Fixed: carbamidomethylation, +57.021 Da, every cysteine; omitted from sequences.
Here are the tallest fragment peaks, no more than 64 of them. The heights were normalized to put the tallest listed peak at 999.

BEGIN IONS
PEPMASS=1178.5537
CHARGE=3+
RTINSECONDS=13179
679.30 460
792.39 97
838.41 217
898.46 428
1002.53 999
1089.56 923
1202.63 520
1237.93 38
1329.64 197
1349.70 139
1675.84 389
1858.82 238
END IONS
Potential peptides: {"AKNGEADLVSTGWAGDNGDPDNFLSPLLSCDAVK": "high, 90%"}
Cleavages seen: 9 of 33; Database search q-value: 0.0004; Species: Pseudomonas putida; Measured neutral mass: 3532.639 Da; Residues whose order the peaks leave open: A1-V9, S10-W13, A14-D19, P20-N22, P26-L27, S29-K34
Peak identities: 1002.53 (y9) | 1089.56 (y10) | 1202.63 (y11) | 679.30 (y6) | 898.46 (b9) | 1675.84 (y15) | 1858.82 (b19) | 838.41 (y15²⁺) | 1329.64 (b13) | 1349.70 (y12) | 792.39 (y7)

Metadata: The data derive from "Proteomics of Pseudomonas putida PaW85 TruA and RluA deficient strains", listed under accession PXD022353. The analysed material came from Pseudomonas putida KT2440. Experimental condition: strain: PaW85 (KT2440 isogenic); material: whole cells; genotype: truA deletion; medium: M9 glucose + casamino acids; time: mid-log phase. The proteins underwent trypsin digestion. The data come from LTQ Orbitrap XL.